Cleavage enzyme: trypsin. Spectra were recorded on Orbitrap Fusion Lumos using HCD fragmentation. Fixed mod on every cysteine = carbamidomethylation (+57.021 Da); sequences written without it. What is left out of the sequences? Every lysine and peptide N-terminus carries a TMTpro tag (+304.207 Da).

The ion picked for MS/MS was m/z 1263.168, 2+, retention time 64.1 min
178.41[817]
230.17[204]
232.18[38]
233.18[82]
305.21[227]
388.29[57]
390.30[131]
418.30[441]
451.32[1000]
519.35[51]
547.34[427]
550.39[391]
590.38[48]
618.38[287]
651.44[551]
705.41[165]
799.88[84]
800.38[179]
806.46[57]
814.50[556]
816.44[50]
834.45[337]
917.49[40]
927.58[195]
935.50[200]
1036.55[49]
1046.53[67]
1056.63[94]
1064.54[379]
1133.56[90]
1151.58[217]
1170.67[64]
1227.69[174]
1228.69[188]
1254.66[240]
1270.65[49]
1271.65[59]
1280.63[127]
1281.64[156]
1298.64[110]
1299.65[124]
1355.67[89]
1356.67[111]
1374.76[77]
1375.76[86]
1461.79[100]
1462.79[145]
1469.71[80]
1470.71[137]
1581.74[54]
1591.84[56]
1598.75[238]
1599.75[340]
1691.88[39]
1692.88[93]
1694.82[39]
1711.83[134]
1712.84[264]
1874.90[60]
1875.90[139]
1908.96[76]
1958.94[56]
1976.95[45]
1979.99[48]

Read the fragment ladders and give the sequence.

From precursor m/z 1263.168 and charge 2+, the neutral mass comes to 2524.321 Da.

y series from the C-terminal end, starting value H2O + H+ (19.018):
y1 451.32: +432.30 = K(+304.21)
y2 550.39: +99.07 = V
y3 651.44: +101.05 = T
y4 814.50: +163.06 = Y
y5 927.58: +113.08 = L/I
y6 1056.63: +129.05 = E
y7 1170.67: +114.04 = N
y8 1227.69: +57.02 = G
y9 1374.76: +147.07 = F
y10 1461.79: +87.03 = S
y12 1691.88: +230.09 = possibly E + T, or M + V (order not shown)
Last y ion to MH+: 833.45 = unidentified residues

We read the b series from the N-terminus, starting from a proton (1.007):
b1 418.30: +417.29 = L/I with the terminal +304.21
b2 547.34: +129.04 = E
b3 618.38: +71.04 = A
b4 705.41: +87.03 = S
b5 834.45: +129.04 = E
b6 935.50: +101.05 = T
b7 1064.54: +129.04 = E
b8 1151.58: +87.04 = S
b9 1298.64: +147.06 = F
b10 1355.67: +57.03 = G
b11 1469.71: +114.04 = N
b12 1598.75: +129.04 = E
b13 1711.83: +113.08 = L/I
b14 1874.90: +163.07 = Y
What remains between the final b ion and the whole peptide (MH+, less water)? 632.42 = unidentified residues

For the matched peptide, LEASETESFGNEIYTVK, the calculated mass is 2524.319 Da. Caveat: nothing in these steps tells L from I.

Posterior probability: 99%
Fragment annotation: 305.21 (tag ion) | 390.30 (a(1)) | 418.30 (b(1)) | 451.32 (y(1)) | 519.35 (a(2)) | 547.34 (b(2)) | 550.39 (y(2)) | 590.38 (a(3)) | 618.38 (b(3)) | 651.44 (y(3)) | 705.41 (b(4)) | 806.46 (a(5)) | 814.50 (y(4)) | 816.44 (b(5)-H2O) | 834.45 (b(5)) | 917.49 (b(6)-H2O) | 927.58 (y(5)) | 935.50 (b(6)) | 1036.55 (a(7)) | 1046.53 (b(7)-H2O) | 1056.63 (y(6)) | 1064.54 (b(7)) | 1133.56 (b(8)-H2O) | 1151.58 (b(8)) | 1170.67 (y(7)) | 1227.69 (y(8)) | 1228.69 (y(8) isotope) | 1254.66 (p-NH3 2+) | 1270.65 (a(9)) | 1271.65 (a(9) isotope) | 1280.63 (b(9)-H2O) | 1281.64 (b(9)-H2O isotope) | 1298.64 (b(9)) | 1299.65 (b(9) isotope) | 1355.67 (b(10)) | 1356.67 (b(10) isotope) | 1374.76 (y(9)) | 1375.76 (y(9) isotope) | 1461.79 (y(10)) | 1462.79 (y(10) isotope) | 1469.71 (b(11)) | 1470.71 (b(11) isotope) | 1598.75 (b(12)) | 1599.75 (b(12) isotope) | 1691.88 (y(12)) | 1694.82 (b(13)-NH3) | 1711.83 (b(13)) | 1712.84 (b(13) isotope) | 1874.90 (b(14))